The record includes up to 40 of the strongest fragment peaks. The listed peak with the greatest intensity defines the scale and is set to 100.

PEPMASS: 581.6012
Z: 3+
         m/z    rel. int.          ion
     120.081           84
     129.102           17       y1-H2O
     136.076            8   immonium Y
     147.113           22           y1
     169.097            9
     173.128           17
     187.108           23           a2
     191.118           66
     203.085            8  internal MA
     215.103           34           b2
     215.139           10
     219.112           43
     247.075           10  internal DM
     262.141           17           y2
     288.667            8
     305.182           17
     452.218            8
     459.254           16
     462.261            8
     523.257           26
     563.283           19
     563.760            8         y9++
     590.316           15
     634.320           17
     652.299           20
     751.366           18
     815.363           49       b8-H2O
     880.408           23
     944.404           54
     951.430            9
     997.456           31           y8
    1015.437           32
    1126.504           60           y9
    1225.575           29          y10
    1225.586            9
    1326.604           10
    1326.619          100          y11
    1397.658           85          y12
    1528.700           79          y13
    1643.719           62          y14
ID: VDMATVESYREEADK - near certain
Formula: C72H115N19O29S
Theoretical neutral mass: 1741.7829 Da
Bond coverage: 9 of 14
Source protein: Uncharacterized protein LOC113506337 isoform X1 (LOC113506337, A0A7E5WXF5)
Taxon: Trichoplusia ni
Residues the ladder does not order: S8-A13

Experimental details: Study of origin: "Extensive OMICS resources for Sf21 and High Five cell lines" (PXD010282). The study covers Spodoptera frugiperda and Trichoplusia ni. Experimental condition: strain: High Five; material: cells; extract: tryptic peptides, high pH reversed-phase prefractionated; method: MaxQuant Andromeda peak list, HCD FTMS. Proteins were proteolysed with trypsin. Fragments with a clear isotope pattern were recalculated as singly charged ions.